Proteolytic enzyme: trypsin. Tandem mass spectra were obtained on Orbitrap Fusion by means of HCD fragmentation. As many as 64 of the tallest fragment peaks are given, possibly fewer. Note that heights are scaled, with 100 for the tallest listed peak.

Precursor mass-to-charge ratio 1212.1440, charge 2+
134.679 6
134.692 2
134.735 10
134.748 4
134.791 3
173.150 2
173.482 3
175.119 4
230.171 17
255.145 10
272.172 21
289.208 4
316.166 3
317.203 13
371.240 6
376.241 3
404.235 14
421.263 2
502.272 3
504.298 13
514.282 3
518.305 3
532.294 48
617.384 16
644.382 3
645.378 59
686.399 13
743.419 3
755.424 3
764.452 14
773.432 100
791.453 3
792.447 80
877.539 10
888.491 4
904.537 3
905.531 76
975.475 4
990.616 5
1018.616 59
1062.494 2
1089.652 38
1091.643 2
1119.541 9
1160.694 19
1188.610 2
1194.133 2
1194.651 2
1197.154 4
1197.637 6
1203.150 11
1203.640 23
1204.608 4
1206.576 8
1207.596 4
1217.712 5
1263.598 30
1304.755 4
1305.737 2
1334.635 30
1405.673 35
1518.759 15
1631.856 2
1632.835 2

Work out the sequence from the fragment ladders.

With m/z 1212.1440 and charge 2+, the precursor has a neutral mass of 2422.273 Da.

The y series goes from the C-terminus, and its starting value is water plus a proton (19.018):
y1 175.119: +156.101 = R
y2 272.172: +97.053 = P
y3 371.240: +99.068 = V
y4 518.305: +147.065 = F
y6 686.399: +168.094 = a gap that fits A + P (order open)
y7 773.432: +87.033 = S
y ion 1119.541: +346.109 = a gap that fits C(+57.02) + W (order open)
y ion 1206.576: +87.035 = S
y ion 1263.598: +57.022 = G
y ion 1334.635: +71.037 = A
y ion 1405.673: +71.038 = A
y ion 1518.759: +113.086 = L/I
y ion 1631.856: +113.097 = L/I
Gap between the last y ion and the whole peptide (MH+): 791.42 = a gap that this step does not resolve

Reading from the N-terminal end, the b series starts at a proton (1.007):
b1 317.203: +316.196 = S with the terminal +229.16
b2 404.235: +87.032 = S
b3 532.294: +128.059 = Q
b4 645.378: +113.084 = L/I
b5 792.447: +147.069 = F
b6 905.531: +113.084 = L/I
b7 1018.616: +113.085 = L/I
b8 1089.652: +71.036 = A
b9 1160.694: +71.042 = A
b10 1217.712: +57.018 = G
b11 1304.755: +87.043 = S

What the steps support is [TMT6plex]-SSQLFLLAAGS{346.109}S{168.094}FVPR; they leave the rest open. Any L could be I.

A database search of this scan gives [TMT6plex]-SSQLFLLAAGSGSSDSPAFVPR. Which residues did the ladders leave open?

The gap of 346.109 is GSSD, calculated 346.112.
The gap of 168.094 is PA, calculated 168.090.
The whole peptide comes to 2422.270 Da, against 2422.273 measured.

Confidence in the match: 99%
Annotated peaks:
175.119: y(1)
230.171: intact tag
255.145: y(2)-NH3
272.172: y(2)
289.208: a(1)
316.166: internal PAF
317.203: b(1)
371.240: y(3)
376.241: a(2)
404.235: b(2)
504.298: a(3)
514.282: b(3)-H2O
518.305: y(4)
532.294: b(3)
617.384: a(4)
645.378: b(4)
686.399: y(6)
755.424: y(7)-H2O
764.452: a(5)
773.432: y(7)
792.447: b(5)
877.539: a(6)
905.531: b(6)
990.616: a(7)
1018.616: b(7)
1089.652: b(8)
1119.541: y(11)
1160.694: b(9)
1203.640: parent-NH3^2+
1206.576: y(12)
1217.712: b(10)
1263.598: y(13)
1304.755: b(11)
1334.635: y(14)
1405.673: y(15)
1518.759: y(16)
1631.856: y(17)
1632.835: b(15)-H2O